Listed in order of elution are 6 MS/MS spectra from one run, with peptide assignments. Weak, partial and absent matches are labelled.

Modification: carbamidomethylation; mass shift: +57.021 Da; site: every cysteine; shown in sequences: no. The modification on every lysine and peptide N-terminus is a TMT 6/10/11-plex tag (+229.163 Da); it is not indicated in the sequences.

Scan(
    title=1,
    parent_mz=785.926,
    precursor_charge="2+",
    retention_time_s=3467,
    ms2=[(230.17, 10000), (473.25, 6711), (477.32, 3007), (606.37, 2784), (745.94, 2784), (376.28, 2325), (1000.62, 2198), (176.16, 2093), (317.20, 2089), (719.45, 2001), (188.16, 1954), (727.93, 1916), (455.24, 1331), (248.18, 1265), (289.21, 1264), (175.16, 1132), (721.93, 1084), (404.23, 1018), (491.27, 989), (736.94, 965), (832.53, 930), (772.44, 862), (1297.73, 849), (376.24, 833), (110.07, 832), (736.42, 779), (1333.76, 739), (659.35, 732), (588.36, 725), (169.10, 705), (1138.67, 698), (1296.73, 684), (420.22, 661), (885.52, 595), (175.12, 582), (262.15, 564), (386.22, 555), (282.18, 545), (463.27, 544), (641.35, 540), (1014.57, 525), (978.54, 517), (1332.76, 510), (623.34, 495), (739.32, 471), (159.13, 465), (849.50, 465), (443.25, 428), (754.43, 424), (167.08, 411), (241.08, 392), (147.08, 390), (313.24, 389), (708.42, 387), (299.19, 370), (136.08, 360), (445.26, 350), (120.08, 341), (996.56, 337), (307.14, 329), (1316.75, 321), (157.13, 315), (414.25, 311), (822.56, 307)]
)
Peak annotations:
376.28,y1+ +K
477.32,y2+ +T
606.37,y3+ +E
719.45,y4+ +I
832.53,y5+ +L
1000.62,y7+ +PA
317.20,b1+ +S
404.23,b2+ +S
739.32,b5+ +S[Phospho]PA
588.36,y3-H2O+
386.22,b2-H2O+
473.25,b3-H3PO4+
641.35,b5-H3PO4+
754.43,b6-H3PO4+
996.56,b8-H3PO4+
289.21,a1+
376.24,a2+
736.94,parent-H3PO4++
169.10,int. PA
282.18,int. PAL
230.17,tag ion
Call: SSS[Phospho]PALIETK
Confidence: almost certain

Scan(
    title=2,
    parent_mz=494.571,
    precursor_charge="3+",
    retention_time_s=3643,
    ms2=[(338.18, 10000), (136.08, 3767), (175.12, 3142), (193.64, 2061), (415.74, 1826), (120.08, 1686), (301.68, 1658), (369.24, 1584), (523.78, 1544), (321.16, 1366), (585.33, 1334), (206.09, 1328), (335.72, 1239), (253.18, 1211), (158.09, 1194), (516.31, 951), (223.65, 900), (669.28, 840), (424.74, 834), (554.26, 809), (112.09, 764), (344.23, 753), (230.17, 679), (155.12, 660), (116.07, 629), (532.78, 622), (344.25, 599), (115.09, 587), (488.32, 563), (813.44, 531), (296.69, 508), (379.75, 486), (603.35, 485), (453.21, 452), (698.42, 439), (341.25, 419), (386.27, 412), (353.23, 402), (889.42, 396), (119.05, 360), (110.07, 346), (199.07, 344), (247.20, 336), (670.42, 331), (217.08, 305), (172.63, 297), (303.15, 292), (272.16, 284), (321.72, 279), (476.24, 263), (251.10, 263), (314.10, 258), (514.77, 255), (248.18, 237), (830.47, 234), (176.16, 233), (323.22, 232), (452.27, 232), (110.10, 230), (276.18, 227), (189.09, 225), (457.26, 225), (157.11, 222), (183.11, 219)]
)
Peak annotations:
175.12,y1+ +R
338.18,y2+ +Y
453.21,y3+ +D
554.26,y4+ +T
669.28,y5+ +D
386.27,b1+ +R
193.64,b1++
157.11,y1-H2O+
158.09,y1-NH3+
321.16,y2-NH3+
516.31,b2-NH3+
301.68,b3-H3PO4++
830.47,b5-H3PO4+
415.74,b5-H3PO4++
523.78,b7-H3PO4++
189.09,int. DT-CO
199.07,int. DT-H2O
217.08,int. DT
112.09,imm R-NH3
120.08,imm F
136.08,imm Y
230.17,tag ion
Call: RFS[Phospho]LDTDYR
Confidence: highly likely

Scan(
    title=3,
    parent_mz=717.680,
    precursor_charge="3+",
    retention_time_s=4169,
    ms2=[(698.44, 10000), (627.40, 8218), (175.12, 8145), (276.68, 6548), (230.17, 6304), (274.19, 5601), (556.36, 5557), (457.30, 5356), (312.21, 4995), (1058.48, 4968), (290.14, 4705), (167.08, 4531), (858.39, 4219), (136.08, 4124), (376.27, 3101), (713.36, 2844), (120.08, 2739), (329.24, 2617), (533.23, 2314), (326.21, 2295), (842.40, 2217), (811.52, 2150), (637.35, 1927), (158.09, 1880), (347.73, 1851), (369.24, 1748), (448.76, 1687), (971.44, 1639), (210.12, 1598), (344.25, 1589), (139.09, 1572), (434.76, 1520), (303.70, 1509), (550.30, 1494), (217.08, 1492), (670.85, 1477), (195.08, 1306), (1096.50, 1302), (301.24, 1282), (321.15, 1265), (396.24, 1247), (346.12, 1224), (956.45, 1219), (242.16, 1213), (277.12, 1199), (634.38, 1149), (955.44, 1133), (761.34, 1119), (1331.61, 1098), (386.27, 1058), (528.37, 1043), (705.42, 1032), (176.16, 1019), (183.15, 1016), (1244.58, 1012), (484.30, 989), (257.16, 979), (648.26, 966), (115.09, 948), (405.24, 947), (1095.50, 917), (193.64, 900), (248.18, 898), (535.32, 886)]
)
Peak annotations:
175.12,y1+ +R
274.19,y2+ +V
550.30,y4+ +FE
713.36,y5+ +Y
842.40,y6+ +E
971.44,y7+ +E
1058.48,y8+ +S
1244.58,y10+ +SV
1331.61,y11+ +S
386.27,b1+ +R
193.64,b1++
242.16,b2++ +P
158.09,y1-NH3+
257.16,y2-NH3+
276.68,b3-H3PO4++
326.21,b4-H3PO4++
405.24,b6-H3PO4++
448.76,b7-H3PO4++
670.85,b11-H3PO4++
346.12,int. SEE
120.08,imm F
136.08,imm Y
230.17,tag ion
Call: RPS[Phospho]VASSVSEEYFEVR
Confidence: almost certain

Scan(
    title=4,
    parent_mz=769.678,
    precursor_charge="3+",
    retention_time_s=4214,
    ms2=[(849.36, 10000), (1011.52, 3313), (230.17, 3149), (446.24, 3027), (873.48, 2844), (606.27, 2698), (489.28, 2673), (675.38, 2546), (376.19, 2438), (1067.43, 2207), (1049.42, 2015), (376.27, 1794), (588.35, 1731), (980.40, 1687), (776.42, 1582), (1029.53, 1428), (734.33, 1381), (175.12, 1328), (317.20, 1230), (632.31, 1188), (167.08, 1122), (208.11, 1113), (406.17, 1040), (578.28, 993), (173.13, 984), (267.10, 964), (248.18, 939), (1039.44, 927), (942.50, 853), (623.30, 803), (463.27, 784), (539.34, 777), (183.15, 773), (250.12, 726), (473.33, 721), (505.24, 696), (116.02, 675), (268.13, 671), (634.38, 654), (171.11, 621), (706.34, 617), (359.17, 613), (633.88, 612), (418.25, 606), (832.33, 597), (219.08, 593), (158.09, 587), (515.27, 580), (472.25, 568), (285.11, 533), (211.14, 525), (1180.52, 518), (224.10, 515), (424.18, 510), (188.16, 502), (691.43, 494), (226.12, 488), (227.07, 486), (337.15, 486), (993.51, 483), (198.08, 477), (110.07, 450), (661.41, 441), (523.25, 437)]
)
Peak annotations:
175.12,y1+ +R
376.19,y4+ +GGS
489.28,y5+ +L
588.35,y6+ +V
675.38,y7+ +S
776.42,y8+ +T
873.48,y9+ +P
317.20,b1+ +S
446.24,b2+ +E
606.27,b3+ +C
734.33,b4+ +Q
849.36,b5+ +D
980.40,b6+ +M
1067.43,b7+ +S
1180.52,b8+ +L
158.09,y1-NH3+
359.17,y4-NH3+
472.25,y5-NH3+
942.50,y10-H3PO4+
1029.53,y11-H3PO4+
515.27,y11-H3PO4++
832.33,b5-NH3+
1049.42,b7-H2O+
418.25,a2+
578.28,a3+
706.34,a4+
1039.44,a7+
171.11,int. LG
219.08,int. MS
230.17,tag ion
Call: SECQDMSLSS[Phospho]PTSVLGGSR
Confidence: highly likely

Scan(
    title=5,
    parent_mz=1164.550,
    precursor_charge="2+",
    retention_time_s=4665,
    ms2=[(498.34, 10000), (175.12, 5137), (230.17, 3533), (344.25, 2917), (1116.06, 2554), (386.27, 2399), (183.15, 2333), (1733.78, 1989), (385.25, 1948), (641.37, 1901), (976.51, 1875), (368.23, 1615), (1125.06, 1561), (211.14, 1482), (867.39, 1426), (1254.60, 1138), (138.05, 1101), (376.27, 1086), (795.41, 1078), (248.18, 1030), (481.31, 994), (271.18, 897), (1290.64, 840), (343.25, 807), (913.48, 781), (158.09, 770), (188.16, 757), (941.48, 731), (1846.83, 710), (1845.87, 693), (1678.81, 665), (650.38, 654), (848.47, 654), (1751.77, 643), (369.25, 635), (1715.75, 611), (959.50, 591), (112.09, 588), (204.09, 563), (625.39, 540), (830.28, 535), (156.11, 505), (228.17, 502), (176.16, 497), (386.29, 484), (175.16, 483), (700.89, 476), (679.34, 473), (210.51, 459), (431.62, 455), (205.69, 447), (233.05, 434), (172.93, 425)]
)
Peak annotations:
175.12,y1+ +R
385.25,y3+ +PL
498.34,y4+ +L
976.51,y8+
386.27,b1+ +R
959.50,b6+
1715.75,b12+
158.09,y1-NH3+
271.18,y2-NH3+
368.23,y3-NH3+
481.31,y4-NH3+
641.37,b3-H2O+
941.48,b6-H2O+
1254.60,b9-H3PO4+
1845.87,b14-H3PO4+
183.15,int. LP-CO
211.14,int. LP
112.09,imm R-NH3
230.17,tag ion
Call: RWSGNEPT[Phospho]DEFSDLPLR
Confidence: about even
Could also be: RWS[Phospho]GNEPTDEFSDLPLR, about even

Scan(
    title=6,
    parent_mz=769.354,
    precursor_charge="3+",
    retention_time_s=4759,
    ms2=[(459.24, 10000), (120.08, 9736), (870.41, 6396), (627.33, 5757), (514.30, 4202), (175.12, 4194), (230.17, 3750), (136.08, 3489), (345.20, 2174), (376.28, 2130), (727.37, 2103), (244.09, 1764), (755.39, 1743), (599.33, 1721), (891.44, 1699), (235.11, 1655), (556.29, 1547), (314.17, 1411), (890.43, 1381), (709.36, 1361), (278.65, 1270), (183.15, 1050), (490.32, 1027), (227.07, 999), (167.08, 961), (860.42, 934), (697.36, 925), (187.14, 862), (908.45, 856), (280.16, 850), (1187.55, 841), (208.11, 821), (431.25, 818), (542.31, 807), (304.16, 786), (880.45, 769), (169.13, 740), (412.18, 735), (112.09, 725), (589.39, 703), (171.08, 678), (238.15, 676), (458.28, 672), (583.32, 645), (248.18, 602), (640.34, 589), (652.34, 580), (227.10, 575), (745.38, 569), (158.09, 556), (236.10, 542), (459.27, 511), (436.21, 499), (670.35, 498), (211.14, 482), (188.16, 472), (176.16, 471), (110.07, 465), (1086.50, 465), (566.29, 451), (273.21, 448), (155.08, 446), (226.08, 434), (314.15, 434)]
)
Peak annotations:
175.12,y1+ +R
304.16,y2+ +E
514.30,y4+ +PL
345.20,b1+ +D
459.24,b2+ +N
556.29,b3+ +P
627.33,b4+ +A
755.39,b5+ +Q
870.41,b6+ +D
158.09,y1-NH3+
583.32,y5-H3PO4+
670.35,y6-H3PO4+
727.37,y7-H3PO4+
890.43,y8-H3PO4+
1086.50,b8-H2O+
1187.55,b9-H2O+
431.25,a2+
599.33,a4+
183.15,int. PL-CO
211.14,int. PL
235.11,int. FS
244.09,int. QD
412.18,int. PAQD
112.09,imm R-NH3
120.08,imm F
136.08,imm Y
230.17,tag ion
Call: DNPAQDFSTLYGSS[Phospho]PLER
Confidence: highly likely
Could also be: DNPAQDFSTLYGS[Phospho]SPLER, less likely

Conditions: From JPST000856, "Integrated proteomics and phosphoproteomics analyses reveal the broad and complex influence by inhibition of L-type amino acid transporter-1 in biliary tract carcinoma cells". The analysed material came from Homo sapiens. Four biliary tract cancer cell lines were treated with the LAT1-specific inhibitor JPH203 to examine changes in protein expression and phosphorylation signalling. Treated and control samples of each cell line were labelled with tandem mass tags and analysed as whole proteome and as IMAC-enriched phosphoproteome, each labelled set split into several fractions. Cells treated with JPH203 for 1 day; proteins digested, TMT-labelled, phosphopeptides enriched by immobilized metal affinity chromatography (IMAC) or whole proteome analysed; fractionated; LC-MS/MS on Q Exactive with MS2-based TMT quantitation. Sample conditions: strain: KKU-213; material: biliary tract cancer cells; extract: IMAC phosphopeptide enrichment. Protein digestion was performed with trypsin. Spectra were acquired on Q Exactive.